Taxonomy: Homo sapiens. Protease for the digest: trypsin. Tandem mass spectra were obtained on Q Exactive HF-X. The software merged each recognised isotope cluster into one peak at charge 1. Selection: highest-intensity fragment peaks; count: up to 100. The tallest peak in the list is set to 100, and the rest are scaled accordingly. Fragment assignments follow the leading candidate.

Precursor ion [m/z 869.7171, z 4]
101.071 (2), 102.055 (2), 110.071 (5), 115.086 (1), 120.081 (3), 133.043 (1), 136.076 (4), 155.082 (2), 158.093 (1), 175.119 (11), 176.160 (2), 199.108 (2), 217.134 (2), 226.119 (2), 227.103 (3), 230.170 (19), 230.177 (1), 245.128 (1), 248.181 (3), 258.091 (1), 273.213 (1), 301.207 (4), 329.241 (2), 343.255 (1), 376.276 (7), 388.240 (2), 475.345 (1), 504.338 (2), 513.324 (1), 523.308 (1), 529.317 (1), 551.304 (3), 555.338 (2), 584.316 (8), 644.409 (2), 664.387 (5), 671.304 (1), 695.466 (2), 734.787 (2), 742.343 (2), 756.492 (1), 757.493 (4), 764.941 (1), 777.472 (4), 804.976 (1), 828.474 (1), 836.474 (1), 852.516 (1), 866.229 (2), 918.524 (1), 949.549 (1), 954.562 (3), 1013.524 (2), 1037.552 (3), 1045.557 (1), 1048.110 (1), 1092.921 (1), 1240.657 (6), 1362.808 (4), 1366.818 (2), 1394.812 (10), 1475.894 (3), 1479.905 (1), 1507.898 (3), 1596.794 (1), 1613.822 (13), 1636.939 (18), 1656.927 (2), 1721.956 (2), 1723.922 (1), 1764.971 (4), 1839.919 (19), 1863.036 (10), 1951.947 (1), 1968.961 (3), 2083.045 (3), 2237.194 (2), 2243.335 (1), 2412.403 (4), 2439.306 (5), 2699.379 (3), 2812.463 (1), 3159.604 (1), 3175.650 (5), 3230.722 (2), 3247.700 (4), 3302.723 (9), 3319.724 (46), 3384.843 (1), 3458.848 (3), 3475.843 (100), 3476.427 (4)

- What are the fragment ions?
  175.119 = y1 +R, 584.316 = y6, 1240.657 = y11, 1613.822 = y14 +PFE, 1839.919 = y16 +PE, 1968.961 = y17 +E, 2439.306 = y19 +K(+229.16)I, 2699.379 = y21 +ME, 2812.463 = y22 +L, 3175.650 = y25 +SYI, 301.207 = b1 +(+229.16)-A, 388.240 = b2 +S, 551.304 = b3 +Y, 664.387 = b4 +I, 777.472 = b5 +L, 1037.552 = b7 +ME, 1394.812 = b8 +K(+229.16), 1507.898 = b9 +I, 1636.939 = b10 +E, 1863.036 = b12 +PE, 3230.722 = b24, 158.093 = y1-NH3, 836.474 = y8-NH3, 949.549 = y9-NH3, 1596.794 = y14-NH3, 1951.947 = y17-NH3, 273.213 = a1, 523.308 = a3, 1366.818 = a8, 1479.905 = a9, 3475.843 = prec, 102.055 = imm. E, 120.081 = imm. F, 133.043 = imm. C(cam), 136.076 = imm. Y, 230.170 = whole tag

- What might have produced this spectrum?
  (+229.16)-ASYILMEK(+229.16)IEPEPFENC(+57.02)LLRPGSPAR (confidence 99%)

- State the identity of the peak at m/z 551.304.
  m/z 551.304: b3, the first 3 residues (ASY), charge 1+.

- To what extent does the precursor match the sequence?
  Calc. m/z 869.7175, error -0.5 ppm.

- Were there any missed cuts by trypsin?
  After K8; 1 in total.

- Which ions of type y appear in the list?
  y1, y6, y11, y14, y16, y17, y19, y21, y22 and y25.